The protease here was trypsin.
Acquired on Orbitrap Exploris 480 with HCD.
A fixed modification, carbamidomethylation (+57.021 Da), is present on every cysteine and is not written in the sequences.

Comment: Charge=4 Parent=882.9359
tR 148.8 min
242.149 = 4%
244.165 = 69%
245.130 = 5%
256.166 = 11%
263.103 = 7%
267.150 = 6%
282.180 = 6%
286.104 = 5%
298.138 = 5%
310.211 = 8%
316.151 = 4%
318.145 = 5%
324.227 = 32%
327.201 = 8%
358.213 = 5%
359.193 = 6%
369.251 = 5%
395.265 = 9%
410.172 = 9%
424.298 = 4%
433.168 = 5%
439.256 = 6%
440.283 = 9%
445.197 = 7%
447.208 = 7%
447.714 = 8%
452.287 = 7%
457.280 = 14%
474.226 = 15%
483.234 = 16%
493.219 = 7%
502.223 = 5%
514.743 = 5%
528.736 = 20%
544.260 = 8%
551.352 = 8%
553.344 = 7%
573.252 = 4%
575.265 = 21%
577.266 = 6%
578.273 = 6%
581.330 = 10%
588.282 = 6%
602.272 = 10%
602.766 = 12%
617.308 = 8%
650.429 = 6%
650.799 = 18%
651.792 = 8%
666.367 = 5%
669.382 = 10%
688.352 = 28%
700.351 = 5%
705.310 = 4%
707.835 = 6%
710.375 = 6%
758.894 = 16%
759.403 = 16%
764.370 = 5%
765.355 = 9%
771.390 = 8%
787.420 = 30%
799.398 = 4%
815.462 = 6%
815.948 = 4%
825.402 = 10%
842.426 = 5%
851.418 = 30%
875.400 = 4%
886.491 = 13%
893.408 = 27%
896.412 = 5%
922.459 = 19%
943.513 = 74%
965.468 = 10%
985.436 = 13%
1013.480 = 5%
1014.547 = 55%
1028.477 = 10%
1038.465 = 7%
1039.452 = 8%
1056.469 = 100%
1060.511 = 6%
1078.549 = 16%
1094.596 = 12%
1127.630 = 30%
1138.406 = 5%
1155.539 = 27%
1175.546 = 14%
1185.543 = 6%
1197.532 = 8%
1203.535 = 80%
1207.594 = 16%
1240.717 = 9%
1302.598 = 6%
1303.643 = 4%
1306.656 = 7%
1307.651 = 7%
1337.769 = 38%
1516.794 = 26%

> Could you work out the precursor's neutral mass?
The neutral mass is 3527.714 Da, from (m/z − 1.00728) × 4.

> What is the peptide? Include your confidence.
{"IVNHADDQYVFFDSTFLPLVEGVAPHCPNVK": 0.99}

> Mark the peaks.
310.211: int. PLV; 324.227: int. LPL; 327.201: b3; 358.213: int. FLP; 410.172: int. FFD; 439.256: int. PLVE; 447.208: b8(2+); 447.714: b8(2+) isotope; 457.280: y4; 528.736: b9(2+); 578.273: b10(2+); 617.308: y5; 705.310: int. PHCPNV; 710.375: y13(2+); 758.894: y14(2+); 765.355: b7; 851.418: y7; 875.400: b8-H2O; 893.408: b8; 922.459: y8; 1028.477: a9; 1038.465: b9-H2O; 1039.452: b9-NH3; 1056.469: b9; 1078.549: y10; 1155.539: b10; 1207.594: y11; 1302.598: b11; 1306.656: y12; 1307.651: y12 isotope; 1516.794: y14

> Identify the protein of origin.
Acyl-CoA synthetase (AMP-forming)/AMP-acid ligase II (Rmet_1863, Q1LM84), residues 101 to 131.

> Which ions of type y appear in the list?
y4, y5, y7, y8, y10, y11, y12, y13 and y14.

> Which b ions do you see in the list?
b3, b7, b8, b9, b10 and b11.

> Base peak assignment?
The identity of the m/z 1056.469 peak is b9: the first 9 residues (IVNHADDQY), charge 1+.